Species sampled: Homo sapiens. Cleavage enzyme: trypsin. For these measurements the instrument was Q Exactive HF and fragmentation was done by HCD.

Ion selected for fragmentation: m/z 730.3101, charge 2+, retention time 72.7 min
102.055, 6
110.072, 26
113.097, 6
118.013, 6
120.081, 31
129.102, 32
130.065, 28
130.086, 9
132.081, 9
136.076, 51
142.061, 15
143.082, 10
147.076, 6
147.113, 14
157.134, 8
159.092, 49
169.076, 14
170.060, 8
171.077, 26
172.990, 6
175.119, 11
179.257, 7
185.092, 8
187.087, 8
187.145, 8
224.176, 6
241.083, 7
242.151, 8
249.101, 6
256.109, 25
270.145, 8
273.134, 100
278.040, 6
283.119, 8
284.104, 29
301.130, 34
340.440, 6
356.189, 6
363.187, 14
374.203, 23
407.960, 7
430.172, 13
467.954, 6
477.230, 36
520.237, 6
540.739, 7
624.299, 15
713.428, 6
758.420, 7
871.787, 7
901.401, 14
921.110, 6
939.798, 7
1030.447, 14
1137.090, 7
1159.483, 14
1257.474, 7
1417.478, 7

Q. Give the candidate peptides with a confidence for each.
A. NWEEGGYFNTDK
Assignment confidence: near certain, 99%

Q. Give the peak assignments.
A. imm. E 102.06; imm. F 120.08; y1-H2O 129.10; y1-NH3 130.09; imm. Y 136.08; y1 147.11; imm. W 159.09; a2 273.13; b2-H2O 283.12; b2-NH3 284.10; b2 301.13; y3 363.19; b3 430.17; y4 477.23; y5 624.30; y8 901.40; y9 1030.45; y10 1159.48

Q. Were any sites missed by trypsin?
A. Zero.